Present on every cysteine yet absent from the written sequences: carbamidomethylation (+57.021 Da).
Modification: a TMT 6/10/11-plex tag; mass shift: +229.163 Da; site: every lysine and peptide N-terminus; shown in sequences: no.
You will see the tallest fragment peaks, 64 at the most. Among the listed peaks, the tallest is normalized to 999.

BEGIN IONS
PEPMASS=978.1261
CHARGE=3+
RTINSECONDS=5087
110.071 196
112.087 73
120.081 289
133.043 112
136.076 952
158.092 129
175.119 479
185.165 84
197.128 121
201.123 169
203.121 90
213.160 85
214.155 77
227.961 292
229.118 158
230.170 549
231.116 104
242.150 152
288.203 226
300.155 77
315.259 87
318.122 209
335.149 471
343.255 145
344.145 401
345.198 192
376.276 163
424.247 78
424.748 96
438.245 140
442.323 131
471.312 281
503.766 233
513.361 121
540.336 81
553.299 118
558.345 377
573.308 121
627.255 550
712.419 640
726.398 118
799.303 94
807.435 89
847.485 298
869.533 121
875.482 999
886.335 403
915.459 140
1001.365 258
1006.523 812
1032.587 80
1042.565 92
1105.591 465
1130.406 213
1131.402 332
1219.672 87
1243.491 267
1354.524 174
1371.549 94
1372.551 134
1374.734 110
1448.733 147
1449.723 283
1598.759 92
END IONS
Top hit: IQSPGYMVIDDIQLEDSGDYECR
How sure: almost certain
Mods: only the fixed ones
Error: +3.3 ppm
Backbone bonds with an ion: 17 of 22
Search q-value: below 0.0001
Species: Drosophila melanogaster
Precursor neutral mass: 2931.356 Da
Annotation: {"175.119": "y1", "335.149": "y2", "627.255": "y4", "799.303": "y6", "886.335": "y7", "1001.365": "y8", "1130.406": "y9", "1243.491": "y10", "1371.549": "y11", "343.255": "b1", "471.312": "b2", "558.345": "b3", "712.419": "b5", "875.482": "b6", "1006.523": "b7", "1105.591": "b8", "1448.733": "b11", "158.092": "y1-NH3", "318.122": "y2-NH3", "1354.524": "y11-NH3", "540.336": "b3-H2O", "315.259": "a1", "847.485": "a6", "185.165": "internal VI-CO", "201.123": "internal ID-CO", "203.121": "internal MV-CO", "213.160": "internal VI", "214.155": "internal IQ-CO", "229.118": "internal ID", "231.116": "internal MV", "242.150": "internal IQ", "344.145": "internal IDD", "112.087": "imm(R-NH3)", "133.043": "imm(C(cam))", "136.076": "imm(Y)", "230.170": "tag ion", "1372.551": "y11 isotope"}

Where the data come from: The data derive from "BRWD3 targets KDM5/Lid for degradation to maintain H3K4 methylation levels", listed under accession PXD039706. Species sampled: Drosophila melanogaster. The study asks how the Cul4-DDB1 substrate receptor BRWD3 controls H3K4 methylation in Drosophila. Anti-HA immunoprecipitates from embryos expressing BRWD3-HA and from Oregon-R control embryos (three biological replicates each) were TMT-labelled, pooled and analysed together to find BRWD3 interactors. Conditions of this sample: material: embryos; time: 18-24 h after egg laying; extract: anti-HA immunoprecipitation; mixed conditions: BRWD3-HA IP and Oregon-R control IP, 3 replicates each. The digest was prepared with trypsin. Instrument: Orbitrap Fusion (fragmentation by HCD).